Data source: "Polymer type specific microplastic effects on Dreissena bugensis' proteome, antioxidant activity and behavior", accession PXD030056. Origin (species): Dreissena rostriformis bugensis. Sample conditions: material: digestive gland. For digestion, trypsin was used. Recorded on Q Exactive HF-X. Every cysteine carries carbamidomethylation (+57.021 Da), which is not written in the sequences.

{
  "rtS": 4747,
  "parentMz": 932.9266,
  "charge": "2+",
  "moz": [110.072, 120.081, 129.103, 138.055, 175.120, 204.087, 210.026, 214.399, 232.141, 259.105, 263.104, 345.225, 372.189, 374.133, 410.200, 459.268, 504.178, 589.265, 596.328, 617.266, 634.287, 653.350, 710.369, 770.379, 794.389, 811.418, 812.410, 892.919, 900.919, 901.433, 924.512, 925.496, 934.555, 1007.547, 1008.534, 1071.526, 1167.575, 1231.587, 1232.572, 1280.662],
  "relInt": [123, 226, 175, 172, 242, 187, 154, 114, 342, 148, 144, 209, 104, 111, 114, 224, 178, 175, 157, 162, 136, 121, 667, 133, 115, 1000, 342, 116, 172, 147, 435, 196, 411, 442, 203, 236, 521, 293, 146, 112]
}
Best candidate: FDSGNLCM(+15.99)ITGGHNLGR
Confidence in the match: 0.99
Modifications: oxidation on M8
Calculated monoisotopic mass: 1863.8356 Da
Precursor mass error: +1.6 ppm
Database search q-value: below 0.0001
Residues whose order the peaks leave open: F1-D2, S3-L6
Peaks accounted for: 110.07 is imm(H), 120.08 is imm(F), 175.12 is y1, 232.14 is y2, 259.11 is int. SGN, 263.10 is b2, 345.23 is y3, 372.19 is int. SGNL, 374.13 is int. DSGN, 459.27 is y4, 504.18 is b5-NH3, 596.33 is y5, 617.27 is b6-NH3, 634.29 is b6, 653.35 is y6, 710.37 is y7, 794.39 is y8-NH3, 811.42 is y8, 924.51 is y9, 1007.55 is y10-CH4SO, 1071.53 is y10, 1167.58 is y11-CH4SO, 1231.59 is y11, 1280.66 is y12-CH4SO